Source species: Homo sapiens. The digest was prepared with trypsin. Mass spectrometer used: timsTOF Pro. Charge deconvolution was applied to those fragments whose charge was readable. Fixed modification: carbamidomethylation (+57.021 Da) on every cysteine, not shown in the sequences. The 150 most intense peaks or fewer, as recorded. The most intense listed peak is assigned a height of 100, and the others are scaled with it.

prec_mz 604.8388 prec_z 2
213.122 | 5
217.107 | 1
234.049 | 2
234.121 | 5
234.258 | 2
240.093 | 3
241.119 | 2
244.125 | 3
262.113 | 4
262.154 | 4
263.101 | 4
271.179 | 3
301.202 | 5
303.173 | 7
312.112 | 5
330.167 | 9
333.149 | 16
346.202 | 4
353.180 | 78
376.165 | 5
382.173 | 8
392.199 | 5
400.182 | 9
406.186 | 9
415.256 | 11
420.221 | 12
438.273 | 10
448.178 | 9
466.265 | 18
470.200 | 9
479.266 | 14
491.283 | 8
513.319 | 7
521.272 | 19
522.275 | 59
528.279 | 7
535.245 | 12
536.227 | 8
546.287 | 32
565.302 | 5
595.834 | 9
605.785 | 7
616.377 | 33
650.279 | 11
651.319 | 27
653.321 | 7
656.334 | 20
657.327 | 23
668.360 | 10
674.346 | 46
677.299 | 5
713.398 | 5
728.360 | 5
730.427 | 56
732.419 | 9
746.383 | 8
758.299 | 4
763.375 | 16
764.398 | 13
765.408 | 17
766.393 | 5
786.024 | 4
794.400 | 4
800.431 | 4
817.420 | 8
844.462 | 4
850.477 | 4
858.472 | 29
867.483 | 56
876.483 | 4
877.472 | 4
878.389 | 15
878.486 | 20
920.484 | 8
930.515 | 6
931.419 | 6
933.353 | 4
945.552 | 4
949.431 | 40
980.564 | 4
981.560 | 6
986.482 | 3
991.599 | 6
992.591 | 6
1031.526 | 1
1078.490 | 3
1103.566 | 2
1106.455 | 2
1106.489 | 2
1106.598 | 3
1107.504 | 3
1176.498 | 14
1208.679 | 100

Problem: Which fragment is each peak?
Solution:
303.173 y2
479.266 b4
595.834 prec-H2O²⁺
616.377 y5
713.398 y6-NH3
730.427 y6
867.483 y7
980.564 y8
1208.679 prec

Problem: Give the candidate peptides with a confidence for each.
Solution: DLLHNSLLQR
P(correct): 95%

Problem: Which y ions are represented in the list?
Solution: y2, y5, y6, y7 and y8.

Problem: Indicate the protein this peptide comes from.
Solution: Nesprin-3 (SYNE3, Q6ZMZ3), residues 530 to 539.

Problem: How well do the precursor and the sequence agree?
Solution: Since the calculated m/z is 604.8409, the error works out to -3.5 ppm.

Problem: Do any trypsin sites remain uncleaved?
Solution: Count: 0.